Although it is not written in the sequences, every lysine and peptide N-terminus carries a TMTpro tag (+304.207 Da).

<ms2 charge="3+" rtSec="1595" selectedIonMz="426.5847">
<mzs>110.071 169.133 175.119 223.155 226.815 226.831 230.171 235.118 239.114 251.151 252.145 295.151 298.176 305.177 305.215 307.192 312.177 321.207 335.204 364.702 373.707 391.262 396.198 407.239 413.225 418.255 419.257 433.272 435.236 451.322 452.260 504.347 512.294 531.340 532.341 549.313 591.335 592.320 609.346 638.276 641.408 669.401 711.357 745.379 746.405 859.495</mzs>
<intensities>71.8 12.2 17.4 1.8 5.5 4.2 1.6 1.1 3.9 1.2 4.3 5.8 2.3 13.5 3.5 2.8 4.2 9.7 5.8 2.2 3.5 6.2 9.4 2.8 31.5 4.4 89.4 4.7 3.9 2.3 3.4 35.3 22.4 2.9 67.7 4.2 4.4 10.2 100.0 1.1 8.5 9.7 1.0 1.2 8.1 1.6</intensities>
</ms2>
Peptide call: NIHPVTHR
Chance of being right: 99%
Modified residues: only the fixed ones; Chemical formula: C50[13C]7H93N17[15N]2O14; Calculated mass: 1276.7325 Da; Error: -0.2 ppm; Share of listed intensity explained: 89%; Backbone bonds with an ion: 7 of 7; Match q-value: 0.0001; Protein: Putative esterase/lipase (Bd0737, Q6MPV3); Protein positions: 465-472; Neutral mass: 1276.732 Da; Order taken from the database: none
Explained peaks: 110.071 [imm H], 175.119 [y(1)+], 223.155 [internal IH-CO], 235.118 [internal HP], 239.114 [internal TH], 251.151 [internal IH], 295.151 [y(2)-NH3+], 298.176 [internal PVT], 305.177 [y(5)++], 305.215 [tag ion], 312.177 [y(2)+], 335.204 [b(3)++], 364.702 [y(6)-H2O++], 373.707 [y(6)++], 391.262 [a(1)+], 396.198 [y(3)-NH3+], 413.225 [y(3)+], 419.257 [b(1)+], 435.236 [internal HPVT], 504.347 [a(2)+], 512.294 [y(4)+], 532.341 [b(2)+], 591.335 [y(5)-H2O+], 592.320 [y(5)-NH3+], 609.346 [y(5)+], 641.408 [a(3)+], 669.401 [b(3)+], 746.405 [y(6)+], 859.495 [y(7)+]

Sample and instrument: Source species: Bdellovibrio bacteriovorus HD100. Experimental condition: strain: HD100 and K-12 MG1655; material: cell pellet; genotype: wild type; medium: Ca/HEPES buffer. Cleavage enzyme: trypsin. What were the spectra measured on? Orbitrap Fusion Lumos.